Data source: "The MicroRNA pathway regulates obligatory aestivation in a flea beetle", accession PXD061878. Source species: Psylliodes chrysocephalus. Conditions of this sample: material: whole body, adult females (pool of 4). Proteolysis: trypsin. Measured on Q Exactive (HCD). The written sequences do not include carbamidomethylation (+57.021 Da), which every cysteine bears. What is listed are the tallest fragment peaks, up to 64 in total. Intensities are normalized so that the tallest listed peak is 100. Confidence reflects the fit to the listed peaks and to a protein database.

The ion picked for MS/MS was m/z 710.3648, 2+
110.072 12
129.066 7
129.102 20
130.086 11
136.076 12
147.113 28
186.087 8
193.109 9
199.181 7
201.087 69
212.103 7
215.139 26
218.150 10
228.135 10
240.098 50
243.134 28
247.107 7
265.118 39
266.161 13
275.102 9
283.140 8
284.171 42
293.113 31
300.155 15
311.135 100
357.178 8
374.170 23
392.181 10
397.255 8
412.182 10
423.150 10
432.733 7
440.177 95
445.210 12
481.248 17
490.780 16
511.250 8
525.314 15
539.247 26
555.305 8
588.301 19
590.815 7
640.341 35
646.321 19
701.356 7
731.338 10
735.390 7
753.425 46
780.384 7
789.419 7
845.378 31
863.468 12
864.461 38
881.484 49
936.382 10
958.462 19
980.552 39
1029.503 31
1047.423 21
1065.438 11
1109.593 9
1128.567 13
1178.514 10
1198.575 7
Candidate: [-17.0265]-QQAEVQLDQIHK (firm)
Modifications: cyclisation to pyroglutamate on the N-terminus; Calculated mass: 1418.7154 Da; Bonds covered: 10 of 11; Taxon: Psylliodes chrysocephalus; Neutral mass: 1418.715 Da; Order taken from the database: Q1-Q2
Assignments: 110.072 [Imm-H] | 129.102 [y1-H2O+] | 130.086 [y1-NH3+] | 147.113 [y1+] | 201.087 [int(AE)] | 212.103 [a2+] | 228.135 [int(VQ)] | 240.098 [b2+] | 266.161 [y2-H2O+] | 283.140 [a3+] | 284.171 [y2+] | 300.155 [int(AEV)] | 311.135 [b3+] | 357.178 [int(EVQ)] | 397.255 [y3+] | 412.182 [a4+] | 423.150 [b4-NH3+] | 432.733 [y7-NH3++] | 440.177 [b4+] | 490.780 [y8++] | 511.250 [a5+] | 525.314 [y4+] | 539.247 [b5+] | 555.305 [y9++] | 590.815 [y10++] | 640.341 [y5+] | 701.356 [prec-H2O++] | 753.425 [y6+] | 780.384 [b7+] | 863.468 [y7-H2O+] | 864.461 [y7-NH3+] | 881.484 [y7+] | 980.552 [y8+] | 1109.593 [y9+]
Probable co-eluting peptide: EYVAINSYGYNK, charge 2, m/z 710.84; its peaks: 293.113 [b2+] | 392.181 [b3+] | 731.338 [y6+] | 845.378 [y7+] | 958.462 [y8+] | 1029.503 [y9+] | 1128.567 [y10+]